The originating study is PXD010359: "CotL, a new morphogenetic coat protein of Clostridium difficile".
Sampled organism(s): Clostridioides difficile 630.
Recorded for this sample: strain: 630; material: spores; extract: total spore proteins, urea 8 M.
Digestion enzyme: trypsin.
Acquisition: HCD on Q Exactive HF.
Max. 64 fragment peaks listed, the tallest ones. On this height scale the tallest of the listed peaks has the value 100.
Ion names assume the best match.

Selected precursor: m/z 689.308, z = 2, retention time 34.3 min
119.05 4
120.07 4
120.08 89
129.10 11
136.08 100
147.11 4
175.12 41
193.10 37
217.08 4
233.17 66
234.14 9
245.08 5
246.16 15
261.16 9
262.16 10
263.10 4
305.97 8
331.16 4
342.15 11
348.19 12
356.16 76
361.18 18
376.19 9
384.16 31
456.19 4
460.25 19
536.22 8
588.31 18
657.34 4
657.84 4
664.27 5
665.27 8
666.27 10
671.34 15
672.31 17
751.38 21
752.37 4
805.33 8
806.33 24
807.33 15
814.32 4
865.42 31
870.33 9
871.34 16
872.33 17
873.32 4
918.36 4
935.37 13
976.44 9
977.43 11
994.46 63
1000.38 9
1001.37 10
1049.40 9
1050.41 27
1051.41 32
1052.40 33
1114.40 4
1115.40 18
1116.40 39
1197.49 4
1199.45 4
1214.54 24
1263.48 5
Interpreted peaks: 175.12 (y1+), 361.18 (y3+), 460.25 (y4+), 588.31 (y5+), 751.38 (y6+), 376.19 (y6++), 865.42 (y7+), 994.46 (y8+), 384.16 (b2+), 918.36 (b6+), 977.43 (y8-NH3+), 193.10 (a1+), 356.16 (a2+), 136.08 (immonium Y)
Top hit: [+57.0215]-YYENYQVADR
Confidence in the match: 25%
Neutral mass: 1376.601 Da